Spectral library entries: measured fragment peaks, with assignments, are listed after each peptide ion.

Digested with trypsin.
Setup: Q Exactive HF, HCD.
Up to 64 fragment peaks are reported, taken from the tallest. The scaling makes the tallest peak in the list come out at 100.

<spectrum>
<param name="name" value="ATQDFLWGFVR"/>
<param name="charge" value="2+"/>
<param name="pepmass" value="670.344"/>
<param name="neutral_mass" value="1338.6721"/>
<peak_mz>664.356 478.278 1039.537 777.441 120.081 924.509 175.119 159.092 145.097 244.092 155.081 173.092 1167.597 136.076 129.102 345.141 283.141 391.164 230.113 1150.569 416.178 274.188 212.103 227.065 127.087 226.083 361.199 647.331 263.103 147.113 257.162 421.257 157.133 129.066 374.134 143.118 240.099 172.108 158.092 235.108 398.168 461.252 198.087 170.060 130.065 228.134 376.187 186.122 205.097 171.112 199.181 201.123 233.166 141.102 373.148 459.227 216.098 183.149 181.061 328.117 185.129 215.140 130.086 228.628</peak_mz>
<y>100.0 71.3 60.6 59.5 50.2 48.4 44.0 37.4 36.5 34.7 34.3 23.4 21.5 18.9 15.8 14.5 13.7 13.1 13.0 12.8 12.0 11.0 9.9 9.1 9.1 9.0 8.3 7.8 7.7 7.2 7.1 7.1 6.6 6.6 6.4 6.3 6.3 6.2 6.2 5.8 5.6 5.6 5.4 5.1 4.8 4.7 4.6 4.6 4.4 4.3 4.3 4.2 4.2 4.1 4.1 4.0 4.0 4.0 3.9 3.8 3.8 3.7 3.7 3.7</y>
<ann>"y_5" "y_4" "y_8" "y_6" "imm. F" "y_7" "y_1" "imm. W" "a_2" "QD internal" "b_2-H2O" "b_2" "y_9" "" "" "TQD internal" "b_3-H2O" "QDF internal" "TQ internal" "y_9-NH3" "b_4" "y_2" "TQ-H2O internal" "" "" "" "" "y_5-NH3" "DF internal" "" "y_2-NH3" "y_3" "" "" "" "" "" "" "y_1-NH3" "DF-CO internal" "b_4-H2O" "y_4-NH3" "" "" "" "" "DFL internal" "" "GF internal" "" "" "" "" "" "" "" "QD-CO internal" "" "" "" "" "" "" ""</ann>
</spectrum>
Probability correct: 99%

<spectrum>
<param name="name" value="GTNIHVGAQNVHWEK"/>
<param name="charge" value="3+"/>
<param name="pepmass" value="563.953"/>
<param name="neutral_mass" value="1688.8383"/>
<peak_mz>129.102 902.495 143.118 199.181 147.113 599.294 130.086 462.235 175.119 171.149 131.081 227.176 237.135 136.076 209.140 732.388 120.081 1068.520 159.076 141.066 324.146 831.458 200.139 187.108 171.113 365.193 255.109 273.119 812.407 715.377 159.092 929.489 286.140 912.458 251.150 523.264 622.332 298.213 698.363 750.387 258.146 166.062 706.363 617.364 1167.595 276.156 143.082 830.458 244.166 637.310 878.451 998.467 216.099 607.293 199.146 235.075 296.152 756.380 886.467 885.406 129.066 1015.591 154.050 636.308</peak_mz>
<y>100.0 78.4 73.4 65.5 49.2 39.7 35.9 34.0 32.6 32.5 32.0 28.5 28.4 27.6 27.0 24.8 23.7 22.9 21.9 20.2 19.6 19.3 19.1 18.4 17.7 17.0 15.3 15.1 13.9 13.4 13.3 12.9 12.8 11.9 11.9 11.5 11.5 11.3 11.0 10.6 10.4 10.2 10.0 10.0 10.0 9.8 9.8 9.5 9.5 9.2 8.8 8.8 8.8 8.7 8.6 8.4 8.2 8.2 8.1 8.1 8.0 8.0 7.8 7.7</y>
<ann>"y_1-H2O" "" "" "" "y_1" "y_4" "y_1-NH3" "y_3" "" "" "a_2" "" "" "" "" "" "" "y_9" "b_2" "b_2-H2O" "" "" "" "" "" "NIH internal" "b_3-H2O" "b_3" "y_6" "" "imm. W" "" "" "" "" "b_5" "b_6" "" "y_5" "b_8" "y_2-H2O" "" "" "" "y_10" "y_2" "" "" "" "" "b_9" "" "" "" "" "" "" "" "" "" "" "" "" ""</ann>
</spectrum>
Probability correct: 99%

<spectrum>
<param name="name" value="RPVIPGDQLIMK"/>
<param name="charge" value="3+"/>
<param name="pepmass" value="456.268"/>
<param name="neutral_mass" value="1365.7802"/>
<peak_mz>120.081 353.230 129.102 438.320 466.314 136.076 147.113 175.119 187.108 130.086 155.081 127.087 185.165 278.153 159.092 199.180 694.359 511.252 325.234 693.380 183.149 197.129 807.438 901.482 804.429 288.203 270.109 141.066 159.076 211.144 201.123 254.161 839.405 696.349 398.167 644.397 215.140 655.354 130.065 227.176 158.092 157.134 143.118 229.156 215.102 246.182 207.113 235.109 466.241 724.377 335.220 624.334 549.315 531.313 391.239 242.187 244.164 169.134 217.136 212.103 414.198 213.160 483.257 486.258</peak_mz>
<y>100.0 82.5 68.0 50.9 50.3 45.7 42.1 41.2 35.6 22.3 21.9 21.8 20.1 17.7 16.6 16.5 15.5 14.8 14.2 14.2 13.8 13.4 13.2 13.1 13.1 12.4 12.0 12.0 12.0 11.9 11.1 11.1 10.9 9.9 9.8 9.7 9.4 9.4 9.3 8.5 8.3 8.2 7.9 7.9 7.6 7.6 7.5 7.4 7.4 7.1 7.0 6.9 6.9 6.9 6.8 6.7 6.7 6.6 6.5 6.5 6.5 6.5 6.4 6.3</y>
<ann>"" "b_3" "y_1-H2O" "a_4" "b_4" "" "y_1" "" "" "y_1-NH3" "" "" "" "y_2" "" "" "" "PGDQL internal" "a_3" "" "" "" "" "y_8" "y_7" "" "PGD internal" "" "" "" "" "b_2" "" "" "PGDQ internal" "" "" "" "" "" "" "" "" "" "" "" "" "" "" "" "b_3-H2O" "PGDQLI internal" "" "" "y_3" "" "" "" "" "" "GDQL internal" "" "" ""</ann>
</spectrum>
Probability correct: 99%

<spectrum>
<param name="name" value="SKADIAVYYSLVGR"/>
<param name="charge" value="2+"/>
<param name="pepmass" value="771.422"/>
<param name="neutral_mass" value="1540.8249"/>
<peak_mz>129.102 1027.557 773.410 857.453 1329.715 956.521 216.134 1258.678 1140.642 694.389 405.209 287.172 175.119 136.076 120.081 269.161 228.134 1306.639 169.134 198.124 531.326 239.114 232.141 622.334 1328.711 199.108 155.118 490.301 518.293 171.113 980.449 245.131 621.331 147.113 619.324 589.332 1257.679 303.166 302.155 402.194 404.205 346.172 331.209 252.135 1305.637 166.098 979.445 459.258 201.124 851.468 476.242 195.089 444.295 374.206 210.124 850.463 756.386 516.286 688.408 130.087 1327.717 158.092 181.097 211.119</peak_mz>
<y>100.0 53.9 47.4 34.7 32.7 30.0 29.6 20.0 17.3 15.2 12.9 12.0 11.7 11.5 10.6 10.3 10.3 10.2 8.4 7.7 7.7 7.3 6.4 5.9 5.8 5.7 5.4 5.4 5.3 4.8 4.7 4.7 4.5 4.4 4.2 4.1 4.1 3.9 3.9 3.9 3.7 3.6 3.4 3.4 3.3 3.3 3.2 3.2 3.1 2.9 2.9 2.7 2.6 2.6 2.5 2.5 2.4 2.4 2.4 2.4 2.4 2.4 2.3 2.3</y>
<ann>"" "y_9" "" "y_7" "" "y_8" "b_2" "" "y_10" "y_6" "" "b_3" "y_1" "imm. Y" "" "b_3-H2O" "" "" "" "b_2-H2O" "y_5" "" "y_2" "" "" "b_2-NH3" "" "" "" "AV internal" "" "" "" "" "" "" "" "" "" "b_4" "" "" "y_3" "" "" "" "" "" "SL internal" "" "" "" "y_4" "a_4" "" "" "" "" "" "" "" "y_1-NH3" "" ""</ann>
</spectrum>
Probability correct: 99%

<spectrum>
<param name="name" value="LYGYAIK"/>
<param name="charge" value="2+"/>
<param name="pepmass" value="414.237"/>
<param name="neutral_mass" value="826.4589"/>
<peak_mz>136.076 249.160 292.129 185.165 129.102 147.113 120.081 551.319 221.093 616.376 714.381 130.086 260.197 455.193 157.134 175.119 384.155 331.234 193.097 213.160 416.262 173.128 143.118 221.129 244.166 427.198 158.093 185.132 201.123 277.155 405.214 303.178 130.065 515.330 197.129 377.218 494.297 235.108 207.113 242.187 228.629 614.330 169.097 141.102 199.181 540.284 215.139 171.113 314.208 169.134 183.113 187.145 186.124 301.187 204.134 538.304 294.183 247.108 129.066 296.197 249.129 286.152 155.117 218.151</peak_mz>
<y>100.0 28.8 22.5 21.6 19.4 19.3 18.8 15.5 12.3 11.7 11.4 11.3 10.6 7.8 7.3 6.9 6.6 5.8 5.6 5.4 4.4 4.2 4.2 3.5 3.1 3.1 3.1 2.9 2.9 2.7 2.7 2.6 2.4 2.3 2.1 2.1 2.1 1.8 1.8 1.8 1.7 1.7 1.7 1.7 1.6 1.6 1.5 1.5 1.5 1.4 1.3 1.3 1.2 1.2 1.2 1.2 1.2 1.2 1.2 1.2 1.1 1.1 1.1 1.1</y>
<ann>"imm. Y" "a_2" "GYA internal" "" "y_1-H2O" "y_1" "" "y_5" "YG internal" "" "y_6" "y_1-NH3" "y_2" "YGYA internal" "" "" "YGY internal" "y_3" "YG-CO internal" "" "" "" "" "" "" "" "" "" "" "b_2" "GYAI internal" "" "" "" "" "" "y_4" "YA internal" "YA-CO internal" "y_2-H2O" "" "" "" "" "" "" "" "" "y_3-NH3" "" "" "" "" "" "" "" "" "" "" "" "" "" "" ""</ann>
</spectrum>
Probability correct: 99%